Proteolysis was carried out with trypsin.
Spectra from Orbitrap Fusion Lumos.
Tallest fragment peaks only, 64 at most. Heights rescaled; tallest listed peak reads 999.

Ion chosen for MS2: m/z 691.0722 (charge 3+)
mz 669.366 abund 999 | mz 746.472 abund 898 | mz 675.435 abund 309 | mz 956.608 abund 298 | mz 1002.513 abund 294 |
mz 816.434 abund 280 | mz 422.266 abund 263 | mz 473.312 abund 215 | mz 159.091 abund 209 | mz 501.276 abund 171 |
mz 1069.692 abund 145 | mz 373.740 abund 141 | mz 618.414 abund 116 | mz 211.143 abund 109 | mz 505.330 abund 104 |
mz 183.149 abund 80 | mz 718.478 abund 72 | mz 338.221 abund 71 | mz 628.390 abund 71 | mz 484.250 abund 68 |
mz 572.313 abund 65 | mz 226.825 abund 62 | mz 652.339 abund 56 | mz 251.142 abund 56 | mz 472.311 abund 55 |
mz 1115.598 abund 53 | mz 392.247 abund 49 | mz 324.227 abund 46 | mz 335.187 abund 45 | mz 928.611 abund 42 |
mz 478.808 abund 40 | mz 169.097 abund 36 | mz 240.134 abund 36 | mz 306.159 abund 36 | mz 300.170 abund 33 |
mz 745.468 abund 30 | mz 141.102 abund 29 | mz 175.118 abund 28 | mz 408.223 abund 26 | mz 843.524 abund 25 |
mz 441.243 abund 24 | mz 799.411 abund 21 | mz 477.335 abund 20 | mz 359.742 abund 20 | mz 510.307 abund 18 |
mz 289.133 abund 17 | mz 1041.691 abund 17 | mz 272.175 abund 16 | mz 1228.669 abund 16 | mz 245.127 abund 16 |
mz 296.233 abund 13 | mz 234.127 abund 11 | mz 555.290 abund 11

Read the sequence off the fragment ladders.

Neutral precursor mass: 2070.195 Da, from m/z 691.0722 at charge 3+.

y ladder (C-terminus first), start = water + proton (19.018):
y1 175.118: +156.100 = R
y? 501.276: +326.158 = unidentified residues
y? 572.313: +71.037 = A
y? 669.366: +97.053 = P
y? 816.434: +147.068 = F
y? 1002.513: +186.079 = W
y? 1115.598: +113.085 = L/I
What remains between the final y ion and the whole peptide (MH+)? 955.60 = unidentified residues

b ladder as read from the N-terminus, with a proton (1.007) as the base:
b1 392.247: +391.240 = S with the terminal +304.21
b2 505.330: +113.083 = L/I
b3 618.414: +113.084 = L/I
b4 675.435: +57.021 = G
b5 746.472: +71.037 = A
b6 843.524: +97.052 = P
b7 956.608: +113.084 = L/I
b8 1069.692: +113.084 = L/I

What the steps support is [TMTpro]-SLLGAPLLWFPA[gap 326.158]R; they leave the rest open. L stands for leucine or isoleucine, which have the same mass.

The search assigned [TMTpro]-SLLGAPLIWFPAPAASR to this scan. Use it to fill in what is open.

PAAS weighs 326.159, for the gap of 326.158.
The whole peptide comes to 2070.195 Da, against 2070.195 measured.

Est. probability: 0.99
Ion assignments: 141.102 -> internal-AP-CO; 159.091 -> immonium W; 169.097 -> internal-AP; 175.118 -> y1; 183.149 -> internal-PL-CO; 211.143 -> internal-PL; 240.134 -> internal-APA; 245.127 -> y2-NH3; 251.142 -> y5²⁺; 272.175 -> internal-IW-CO; 300.170 -> internal-IW; 324.227 -> internal-PLI; 335.187 -> y7²⁺; 392.247 -> b1; 408.223 -> internal-PAPAA; 477.335 -> a2; 484.250 -> y5-NH3; 501.276 -> y5; 505.330 -> b2; 510.307 -> internal-PLIW; 555.290 -> y6-NH3; 572.313 -> y6; 618.414 -> b3; 652.339 -> y7-NH3; 669.366 -> y7; 675.435 -> b4; 718.478 -> a5; 746.472 -> b5; 799.411 -> y8-NH3; 816.434 -> y8; 843.524 -> b6; 928.611 -> a7; 956.608 -> b7; 1002.513 -> y9; 1041.691 -> a8; 1069.692 -> b8; 1115.598 -> y10